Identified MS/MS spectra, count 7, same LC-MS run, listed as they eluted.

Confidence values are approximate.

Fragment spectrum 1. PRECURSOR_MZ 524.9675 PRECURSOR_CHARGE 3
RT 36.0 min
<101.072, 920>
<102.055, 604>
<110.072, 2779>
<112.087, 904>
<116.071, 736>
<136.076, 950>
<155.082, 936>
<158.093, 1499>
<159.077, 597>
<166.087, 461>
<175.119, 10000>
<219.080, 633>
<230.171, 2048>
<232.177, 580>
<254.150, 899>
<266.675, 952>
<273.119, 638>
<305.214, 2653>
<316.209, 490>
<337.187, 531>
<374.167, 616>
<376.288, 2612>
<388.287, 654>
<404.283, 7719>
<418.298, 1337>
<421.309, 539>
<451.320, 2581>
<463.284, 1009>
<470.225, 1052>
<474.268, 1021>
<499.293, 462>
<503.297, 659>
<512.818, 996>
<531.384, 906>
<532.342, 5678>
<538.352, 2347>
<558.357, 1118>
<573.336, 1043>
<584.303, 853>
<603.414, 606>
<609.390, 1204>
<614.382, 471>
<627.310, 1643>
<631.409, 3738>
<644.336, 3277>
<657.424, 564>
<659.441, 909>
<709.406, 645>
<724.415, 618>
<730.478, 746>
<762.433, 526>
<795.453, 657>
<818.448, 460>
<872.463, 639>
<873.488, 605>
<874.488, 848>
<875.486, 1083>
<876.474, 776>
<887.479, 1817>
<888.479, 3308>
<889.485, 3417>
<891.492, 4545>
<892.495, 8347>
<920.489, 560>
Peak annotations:
404.283  b1
532.342  b2
631.409  b3
305.214  intact tag
376.288  a1
451.320  y1
538.352  y2
609.390  y3
101.072  immonium Q
795.453  y5
724.415  y4
603.414  a3
614.382  b3-NH3
Match: (+304.21)-VQVM(+15.99)ADASK(+304.21) - 0.99
Modified residues: a TMTpro tag on the N-terminus, oxidation on M4 and a TMTpro tag on K9
Residues whose order the peaks leave open: none

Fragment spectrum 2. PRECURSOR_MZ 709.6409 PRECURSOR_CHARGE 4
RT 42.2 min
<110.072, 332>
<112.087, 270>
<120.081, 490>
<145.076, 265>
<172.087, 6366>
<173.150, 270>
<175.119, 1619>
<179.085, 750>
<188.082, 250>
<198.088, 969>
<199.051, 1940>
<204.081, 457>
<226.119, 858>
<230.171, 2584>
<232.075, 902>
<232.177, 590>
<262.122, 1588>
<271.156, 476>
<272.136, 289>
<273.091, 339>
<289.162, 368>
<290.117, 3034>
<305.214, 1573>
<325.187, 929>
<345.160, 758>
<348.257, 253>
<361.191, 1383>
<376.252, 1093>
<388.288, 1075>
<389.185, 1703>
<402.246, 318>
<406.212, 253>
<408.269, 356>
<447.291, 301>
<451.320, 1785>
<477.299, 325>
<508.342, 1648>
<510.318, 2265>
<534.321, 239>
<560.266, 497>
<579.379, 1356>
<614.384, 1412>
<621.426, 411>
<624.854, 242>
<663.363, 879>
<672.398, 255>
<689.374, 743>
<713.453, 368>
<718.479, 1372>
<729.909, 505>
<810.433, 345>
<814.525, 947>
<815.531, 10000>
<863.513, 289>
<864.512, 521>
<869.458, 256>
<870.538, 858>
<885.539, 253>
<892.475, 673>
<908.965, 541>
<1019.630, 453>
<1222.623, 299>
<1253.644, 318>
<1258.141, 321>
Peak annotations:
510.318  y6(2+)
175.119  y1
305.214  intact tag
376.252  b1
663.363  b4
689.374  y9(2+)
908.965  b11(2+)
729.909  b8(2+)
120.081  immonium F
1019.630  y6
289.162  y2
810.433  b5
477.299  b2
402.246  y3
272.136  y2-NH3
112.087  immonium R-NH3
672.398  b7(2+)
348.257  a1
624.854  y8(2+)
534.321  b3
Match: (+304.21)-ATGEFTK(+304.21)DENDANK(+304.21)LNR - 0.99
Modified residues: a TMTpro tag on the N-terminus, a TMTpro tag on K7 and a TMTpro tag on K14
Residues whose order the peaks leave open: T6-K7, N10-D11, A12-K14

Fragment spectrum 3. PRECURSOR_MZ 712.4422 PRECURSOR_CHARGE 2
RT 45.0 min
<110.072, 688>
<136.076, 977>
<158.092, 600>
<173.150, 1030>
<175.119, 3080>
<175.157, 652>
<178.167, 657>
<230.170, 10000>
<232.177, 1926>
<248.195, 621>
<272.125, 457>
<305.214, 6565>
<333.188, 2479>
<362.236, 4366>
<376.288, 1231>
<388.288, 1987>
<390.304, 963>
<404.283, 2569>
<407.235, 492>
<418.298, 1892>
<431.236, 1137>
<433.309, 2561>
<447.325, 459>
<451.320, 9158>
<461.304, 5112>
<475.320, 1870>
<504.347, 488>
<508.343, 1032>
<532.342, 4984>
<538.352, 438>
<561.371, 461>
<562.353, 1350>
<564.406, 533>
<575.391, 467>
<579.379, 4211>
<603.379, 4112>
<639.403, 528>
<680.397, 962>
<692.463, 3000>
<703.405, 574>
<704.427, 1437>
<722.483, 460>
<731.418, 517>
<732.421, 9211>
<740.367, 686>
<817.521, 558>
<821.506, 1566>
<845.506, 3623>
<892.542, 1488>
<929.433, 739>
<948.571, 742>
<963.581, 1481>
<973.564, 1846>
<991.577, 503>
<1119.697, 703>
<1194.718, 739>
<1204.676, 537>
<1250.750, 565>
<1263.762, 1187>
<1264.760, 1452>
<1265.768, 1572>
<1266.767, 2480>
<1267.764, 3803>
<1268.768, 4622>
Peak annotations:
732.421  b5
451.320  y1
305.214  intact tag
461.304  b2
532.342  b3
362.236  b1
579.379  y2
603.379  b4
845.506  b6
692.463  y3
433.309  a2
973.564  b7
821.506  y4
892.542  y5
963.581  y6
704.427  a5
562.353  y2-NH3
504.347  a3
561.371  y2-H2O
272.125  internal-AAE
Match: (+304.21)-GVAAEIQK(+304.21) - 0.99
Modified residues: a TMTpro tag on the N-terminus and a TMTpro tag on K8
Residues whose order the peaks leave open: none

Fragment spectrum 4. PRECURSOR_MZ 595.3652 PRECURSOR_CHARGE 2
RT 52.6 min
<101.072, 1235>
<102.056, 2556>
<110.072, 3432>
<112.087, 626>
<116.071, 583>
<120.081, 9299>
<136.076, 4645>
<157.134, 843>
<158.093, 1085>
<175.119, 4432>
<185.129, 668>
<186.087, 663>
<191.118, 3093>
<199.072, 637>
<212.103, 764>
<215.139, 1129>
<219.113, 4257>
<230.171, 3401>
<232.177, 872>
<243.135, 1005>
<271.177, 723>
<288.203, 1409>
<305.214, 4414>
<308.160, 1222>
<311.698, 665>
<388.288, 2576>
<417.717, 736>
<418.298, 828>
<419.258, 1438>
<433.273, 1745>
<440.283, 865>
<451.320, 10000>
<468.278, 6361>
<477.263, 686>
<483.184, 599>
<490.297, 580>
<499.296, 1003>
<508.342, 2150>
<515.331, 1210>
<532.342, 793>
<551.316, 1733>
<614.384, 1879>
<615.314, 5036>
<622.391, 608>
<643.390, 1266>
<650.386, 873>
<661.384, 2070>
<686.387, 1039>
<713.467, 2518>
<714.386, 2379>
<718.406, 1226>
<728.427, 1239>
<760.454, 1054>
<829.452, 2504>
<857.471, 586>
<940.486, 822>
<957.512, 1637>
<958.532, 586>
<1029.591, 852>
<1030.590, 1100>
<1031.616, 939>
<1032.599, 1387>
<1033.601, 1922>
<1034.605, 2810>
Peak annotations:
175.119  y1
305.214  intact tag
713.467  y7
661.384  b4
158.093  y1-NH3
760.454  b5
477.263  b2
112.087  immonium R-NH3
Match: (+304.21)-GDLAVVVGR - 0.90
Modified residues: a TMTpro tag on the N-terminus
Residues whose order the peaks leave open: G1-D2, L3-A4, V6-G8
Another precursor seems to contribute: (+304.21)-YM(+15.99)VIQGEQGAVIR, charge 3, m/z 595.33; its peaks: y2 288.203, y5 515.331, b2 615.314, y6 643.390, b3 714.386, y8 829.452, y9 957.512

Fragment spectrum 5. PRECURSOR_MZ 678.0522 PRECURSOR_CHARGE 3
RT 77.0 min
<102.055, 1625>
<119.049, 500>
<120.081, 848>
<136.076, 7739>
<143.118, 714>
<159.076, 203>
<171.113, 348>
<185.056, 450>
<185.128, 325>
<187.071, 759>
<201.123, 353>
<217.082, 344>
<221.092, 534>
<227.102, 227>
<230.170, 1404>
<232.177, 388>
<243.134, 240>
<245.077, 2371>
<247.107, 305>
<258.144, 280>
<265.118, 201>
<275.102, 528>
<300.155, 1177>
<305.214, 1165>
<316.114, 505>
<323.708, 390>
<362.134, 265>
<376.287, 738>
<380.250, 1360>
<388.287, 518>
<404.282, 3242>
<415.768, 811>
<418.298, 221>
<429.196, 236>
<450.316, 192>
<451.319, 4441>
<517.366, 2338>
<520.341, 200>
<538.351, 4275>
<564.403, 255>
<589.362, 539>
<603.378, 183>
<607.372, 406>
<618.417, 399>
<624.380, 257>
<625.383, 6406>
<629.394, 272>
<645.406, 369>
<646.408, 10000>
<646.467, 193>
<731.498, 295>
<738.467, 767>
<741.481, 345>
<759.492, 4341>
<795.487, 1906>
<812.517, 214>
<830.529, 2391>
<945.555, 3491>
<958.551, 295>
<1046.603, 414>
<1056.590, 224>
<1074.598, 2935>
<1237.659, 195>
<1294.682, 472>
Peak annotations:
646.408  b3
136.076  immonium Y
625.383  y3
451.319  y1
759.492  b4
538.351  y2
945.555  b6
404.282  b1
1074.598  b7
830.529  b5
245.077  internal-DE
517.366  b2
795.487  y5
102.055  immonium E
300.155  internal-LAD
305.214  intact tag
738.467  y4
187.071  internal-AD
376.287  a1
143.118  internal-GL-CO
221.092  internal-YG
316.114  internal-ADE
1294.682  b9
1046.603  a7
607.372  y3-H2O
618.417  a3
201.123  internal-LS
171.113  internal-GL
741.481  b4-H2O
217.082  internal-DE-CO
185.128  internal-LA
731.498  a4
958.551  y6
258.144  internal-GLS
243.134  internal-LE
429.196  internal-ELAD
1056.590  b7-H2O
812.517  b5-H2O
159.076  internal-AD-CO
520.341  y2-H2O
1237.659  b8
Match: (+304.21)-VLELADEYGLSSK(+304.21) - 0.99
Modified residues: a TMTpro tag on the N-terminus and a TMTpro tag on K13
Residues whose order the peaks leave open: none

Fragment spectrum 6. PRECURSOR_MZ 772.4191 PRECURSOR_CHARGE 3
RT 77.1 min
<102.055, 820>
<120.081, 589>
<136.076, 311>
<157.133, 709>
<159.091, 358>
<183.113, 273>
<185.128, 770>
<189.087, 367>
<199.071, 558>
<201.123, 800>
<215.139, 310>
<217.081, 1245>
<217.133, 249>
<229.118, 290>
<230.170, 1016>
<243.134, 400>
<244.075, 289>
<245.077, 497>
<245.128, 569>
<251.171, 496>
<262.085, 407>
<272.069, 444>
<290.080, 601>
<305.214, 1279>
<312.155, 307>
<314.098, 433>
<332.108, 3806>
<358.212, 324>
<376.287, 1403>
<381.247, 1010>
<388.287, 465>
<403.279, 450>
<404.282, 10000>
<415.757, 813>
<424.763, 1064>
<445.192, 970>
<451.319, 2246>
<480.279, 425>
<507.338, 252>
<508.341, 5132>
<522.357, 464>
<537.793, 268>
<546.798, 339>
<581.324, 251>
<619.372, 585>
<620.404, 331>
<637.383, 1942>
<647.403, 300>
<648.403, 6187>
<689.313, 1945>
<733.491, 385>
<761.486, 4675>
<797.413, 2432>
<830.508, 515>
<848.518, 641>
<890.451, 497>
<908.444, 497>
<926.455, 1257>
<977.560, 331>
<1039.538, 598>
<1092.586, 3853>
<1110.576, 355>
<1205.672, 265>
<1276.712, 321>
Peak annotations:
404.282  b1
648.403  b3
508.341  y2
761.486  b4
1092.586  b7
332.108  internal-SED
797.413  y4
451.319  y1
689.313  internal-PFISED
637.383  y3
376.287  a1
305.214  intact tag
926.455  y5
217.081  internal-SE
445.192  internal-ISED
102.055  immonium E
201.123  internal-IS
185.128  internal-IA
157.133  internal-IA-CO
848.518  b5
290.080  internal-EC(+57.02)
1039.538  y6
120.081  immonium F
619.372  y3-H2O
245.128  internal-PF
199.071  internal-SE-H2O
830.508  b5-H2O
245.077  internal-ED
908.444  y5-H2O
272.069  internal-EC(+57.02)-H2O
314.098  internal-SED-H2O
262.085  internal-EC(+57.02)-CO
243.134  internal-LE
733.491  a4
189.087  internal-SE-CO
1110.576  y7
977.560  b6
620.404  a3
358.212  internal-PFI
1276.712  b9
215.139  internal-LE-CO
229.118  internal-DI
183.113  internal-IS-H2O
1205.672  b8
217.133  internal-PF-CO
Match: (+304.21)-VPFISEDIALEC(+57.02)EGK(+304.21) - 0.99
Modified residues: a TMTpro tag on the N-terminus, carbamidomethylation on C12 and a TMTpro tag on K15
Source protein: Photosystem I reaction center subunit N, chloroplastic (PSAN, P49107)
Residues whose order the peaks leave open: P2-F3

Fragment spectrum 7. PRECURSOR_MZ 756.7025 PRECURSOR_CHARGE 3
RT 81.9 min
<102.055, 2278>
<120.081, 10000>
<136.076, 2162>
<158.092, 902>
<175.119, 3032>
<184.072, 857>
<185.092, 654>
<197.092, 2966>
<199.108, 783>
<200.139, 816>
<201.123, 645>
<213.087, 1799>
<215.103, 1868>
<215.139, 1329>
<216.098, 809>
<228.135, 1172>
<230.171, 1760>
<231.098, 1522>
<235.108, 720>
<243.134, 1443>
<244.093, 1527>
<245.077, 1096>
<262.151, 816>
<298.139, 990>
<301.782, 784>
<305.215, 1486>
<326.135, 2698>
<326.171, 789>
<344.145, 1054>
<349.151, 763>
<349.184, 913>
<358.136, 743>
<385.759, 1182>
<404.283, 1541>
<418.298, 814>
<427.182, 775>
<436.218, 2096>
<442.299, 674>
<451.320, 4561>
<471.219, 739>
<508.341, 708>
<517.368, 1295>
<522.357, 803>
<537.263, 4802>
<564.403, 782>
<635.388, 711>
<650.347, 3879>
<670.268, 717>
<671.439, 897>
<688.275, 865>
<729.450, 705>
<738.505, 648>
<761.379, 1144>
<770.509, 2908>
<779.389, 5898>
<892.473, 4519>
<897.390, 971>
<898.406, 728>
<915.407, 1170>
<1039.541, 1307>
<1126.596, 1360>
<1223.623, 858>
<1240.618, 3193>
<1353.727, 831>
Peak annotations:
120.081  immonium F
779.389  y7
537.263  y5
892.473  y8
650.347  y6
1240.618  y11
175.119  y1
197.092  b2-H2O
326.135  b3-H2O
102.055  immonium E
436.218  y4
215.103  b2
213.087  internal-TE-H2O
244.093  internal-NE
231.098  internal-TE
243.134  internal-IE
215.139  internal-IT
1039.541  y9
228.135  internal-NL
915.407  b8
761.379  y7-H2O
344.145  b3
897.390  b8-H2O
349.184  y3
158.092  y1-NH3
688.275  b6
200.139  internal-NL-CO
262.151  y2
216.098  internal-TN
427.182  b4-H2O
349.151  internal-NSF
358.136  internal-NEN
471.219  internal-NENL
235.108  internal-SF
670.268  b6-H2O
Match: (+42.01)-ATETNENLINSFIEITSSSR - 0.99
Modified residues: acetylation on the N-terminus
Residues whose order the peaks leave open: A1-T2, T4-E6, N7-L8, N10-S11

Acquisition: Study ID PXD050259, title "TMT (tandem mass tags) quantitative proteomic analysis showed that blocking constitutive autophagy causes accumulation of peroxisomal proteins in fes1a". The sample was prepared from Arabidopsis thaliana. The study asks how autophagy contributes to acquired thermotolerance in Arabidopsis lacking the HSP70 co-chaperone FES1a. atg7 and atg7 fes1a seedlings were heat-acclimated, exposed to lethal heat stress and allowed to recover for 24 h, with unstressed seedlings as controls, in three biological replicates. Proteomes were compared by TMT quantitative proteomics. Conditions of this sample: material: seedlings; medium: MS solid medium. Digestion of the proteins employed trypsin. MS/MS on Q Exactive HF, fragmentation by HCD.